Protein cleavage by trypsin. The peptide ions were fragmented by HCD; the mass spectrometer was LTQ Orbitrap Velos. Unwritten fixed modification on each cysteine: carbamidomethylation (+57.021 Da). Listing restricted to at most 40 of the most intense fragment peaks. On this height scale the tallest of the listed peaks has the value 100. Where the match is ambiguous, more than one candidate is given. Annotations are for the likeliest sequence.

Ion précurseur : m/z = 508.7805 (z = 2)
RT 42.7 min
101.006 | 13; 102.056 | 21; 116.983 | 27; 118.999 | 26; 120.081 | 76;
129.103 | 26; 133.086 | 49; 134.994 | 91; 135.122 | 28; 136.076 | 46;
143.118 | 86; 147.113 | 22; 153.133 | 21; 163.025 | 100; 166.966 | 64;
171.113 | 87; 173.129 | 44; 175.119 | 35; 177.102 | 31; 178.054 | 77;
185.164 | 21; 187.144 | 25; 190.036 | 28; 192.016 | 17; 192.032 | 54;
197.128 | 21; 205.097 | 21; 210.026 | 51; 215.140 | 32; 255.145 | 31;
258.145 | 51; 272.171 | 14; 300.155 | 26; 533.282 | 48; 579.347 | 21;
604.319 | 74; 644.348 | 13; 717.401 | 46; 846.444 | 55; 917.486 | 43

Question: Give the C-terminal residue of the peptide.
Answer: R (arginine).

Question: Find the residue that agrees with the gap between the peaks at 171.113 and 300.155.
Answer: A gap of 129.042 fits glutamate (E), residue mass 129.043.

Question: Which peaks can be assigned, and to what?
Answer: 175.12 [y1], 272.17 [y2], 533.28 [y4], 604.32 [y5], 717.40 [y6], 846.44 [y7], 917.49 [y8], 171.11 [b2], 300.16 [b3], 255.15 [y2-NH3], 143.12 [a2], 102.06 [imm E], 120.08 [imm F]

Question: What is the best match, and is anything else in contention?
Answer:
* VAELANFPR, high, 99%

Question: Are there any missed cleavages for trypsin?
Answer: Count: 0.

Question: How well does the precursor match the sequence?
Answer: That is an error of +1.3 ppm, since the calculated m/z is 508.7798.

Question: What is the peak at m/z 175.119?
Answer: For m/z 175.119, the assignment is y1: the last residue (R), charge 1+.